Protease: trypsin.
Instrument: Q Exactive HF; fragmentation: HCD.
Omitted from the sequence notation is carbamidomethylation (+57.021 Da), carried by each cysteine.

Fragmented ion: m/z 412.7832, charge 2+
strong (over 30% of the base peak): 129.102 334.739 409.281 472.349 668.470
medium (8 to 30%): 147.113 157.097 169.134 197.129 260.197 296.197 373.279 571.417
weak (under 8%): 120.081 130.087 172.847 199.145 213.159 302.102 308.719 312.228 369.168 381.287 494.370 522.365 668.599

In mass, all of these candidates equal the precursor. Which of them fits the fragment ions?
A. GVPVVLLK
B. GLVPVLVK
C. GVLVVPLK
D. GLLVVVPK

The peptide is GVPVVLLK (A). Matched b and y ion counts: 8 for A, 1 for B, 5 for C and 1 for D.

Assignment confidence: 99%
Peak assignments:
m/z 147.113: y1
m/z 260.197: y2
m/z 373.279: y3
m/z 472.349: y4
m/z 571.417: y5
m/z 668.470: y6
m/z 334.739: y6++
m/z 157.097: b2
m/z 130.087: y1-NH3
m/z 129.102: a2
m/z 169.134: internal VP-CO
m/z 197.129: internal VP
m/z 199.145: internal VV
m/z 213.159: internal VL
m/z 296.197: internal VPV
m/z 312.228: internal VVL
m/z 409.281: internal PVVL
m/z 522.365: internal PVVLL